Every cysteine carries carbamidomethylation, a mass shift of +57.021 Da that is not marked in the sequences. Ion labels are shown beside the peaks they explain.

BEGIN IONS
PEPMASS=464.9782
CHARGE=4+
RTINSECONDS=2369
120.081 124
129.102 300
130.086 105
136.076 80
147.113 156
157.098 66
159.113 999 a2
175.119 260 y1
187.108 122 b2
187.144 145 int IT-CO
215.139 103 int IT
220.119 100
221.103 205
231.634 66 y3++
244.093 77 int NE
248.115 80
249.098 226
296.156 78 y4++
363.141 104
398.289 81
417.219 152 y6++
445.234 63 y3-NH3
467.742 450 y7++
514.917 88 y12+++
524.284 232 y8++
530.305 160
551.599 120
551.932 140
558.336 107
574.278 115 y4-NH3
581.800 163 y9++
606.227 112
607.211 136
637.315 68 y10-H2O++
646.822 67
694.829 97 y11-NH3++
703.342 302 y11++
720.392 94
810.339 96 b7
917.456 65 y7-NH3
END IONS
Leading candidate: SVQHNEDITLEEMRR
Probability correct: 0.99
Formula: C75H125N25O28S; Theoretical neutral mass: 1855.8847 Da; Precursor mass error: -0.5 ppm; Explained intensity: 59%; Backbone bonds with an ion: 10 of 14; Species: Homo sapiens; Order not fixed by the main ion series: S1-V2, N5-E6, L10-E11, M13-R14

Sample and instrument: The sample was prepared from Homo sapiens. Conditions of this sample: clinical group: histologically normal; time: fetal; material: liver; extract: basic reversed-phase peptide fractionation; method: basic reversed-phase fractionation, LTQ Orbitrap Elite; fraction: 08. MS2 fragmentation method: HCD.